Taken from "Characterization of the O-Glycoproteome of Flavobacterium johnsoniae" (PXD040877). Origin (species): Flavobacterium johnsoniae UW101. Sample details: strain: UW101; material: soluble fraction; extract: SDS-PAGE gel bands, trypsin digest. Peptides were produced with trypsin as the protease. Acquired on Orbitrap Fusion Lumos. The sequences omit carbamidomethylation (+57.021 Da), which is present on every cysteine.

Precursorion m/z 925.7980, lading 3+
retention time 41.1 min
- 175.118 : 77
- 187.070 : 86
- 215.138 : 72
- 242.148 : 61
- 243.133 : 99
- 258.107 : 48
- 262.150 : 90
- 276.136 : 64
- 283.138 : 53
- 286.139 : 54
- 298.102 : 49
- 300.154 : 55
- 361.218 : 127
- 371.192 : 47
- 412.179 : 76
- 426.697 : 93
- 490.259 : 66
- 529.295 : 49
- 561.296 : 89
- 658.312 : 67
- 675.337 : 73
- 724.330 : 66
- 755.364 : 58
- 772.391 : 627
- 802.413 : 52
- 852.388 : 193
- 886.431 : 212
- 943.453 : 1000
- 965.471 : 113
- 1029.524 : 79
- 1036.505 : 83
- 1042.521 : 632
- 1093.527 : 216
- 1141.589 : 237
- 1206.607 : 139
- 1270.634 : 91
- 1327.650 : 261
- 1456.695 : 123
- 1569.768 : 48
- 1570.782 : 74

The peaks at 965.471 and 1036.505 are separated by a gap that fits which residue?
A residue mass of 71.037, that of alanine (A), matches the observed gap of 71.034.

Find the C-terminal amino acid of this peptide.
The residue is arginine (R).

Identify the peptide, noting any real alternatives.
M[Oxidation]KFTAEQIAGILEGEVVGNPNAEVSR
Estimated confidence: 0.99

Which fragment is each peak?
175.118 (y(1)+), 187.070 (internal-EG), 215.138 (internal-LE-CO), 242.148 (internal-QI), 243.133 (internal-LE), 258.107 (internal-EQ), 262.150 (y(2)+), 276.136 (b(2)+), 283.138 (internal-PNA), 286.139 (internal-GEV), 300.154 (internal-LEG), 361.218 (y(3)+), 371.192 (internal-EQI), 412.179 (internal-PNAE), 426.697 (b(7)++), 490.259 (y(4)+), 561.296 (y(5)+), 658.312 (y(6)-NH3+), 675.337 (y(6)+), 724.330 (b(6)+), 755.364 (y(7)-NH3+), 772.391 (y(7)+), 852.388 (b(7)+), 886.431 (y(8)+), 943.453 (y(9)+), 965.471 (b(8)+), 1029.524 (b(10)-CH4SO+), 1036.505 (b(9)+), 1042.521 (y(10)+), 1093.527 (b(10)+), 1141.589 (y(11)+), 1206.607 (b(11)+), 1270.634 (y(12)+), 1327.650 (y(13)+), 1456.695 (y(14)+), 1569.768 (y(15)+), 1570.782 (y(15)+ isotope)

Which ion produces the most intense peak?
The peak at m/z 943.453 belongs to y(9)+, i.e. the last 9 residues (GNPNAEVSR), charge 1+.

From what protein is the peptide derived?
UDP-3-O-acylglucosamine N-acyltransferase (lpxD, A5FFU2), residues 1 to 26.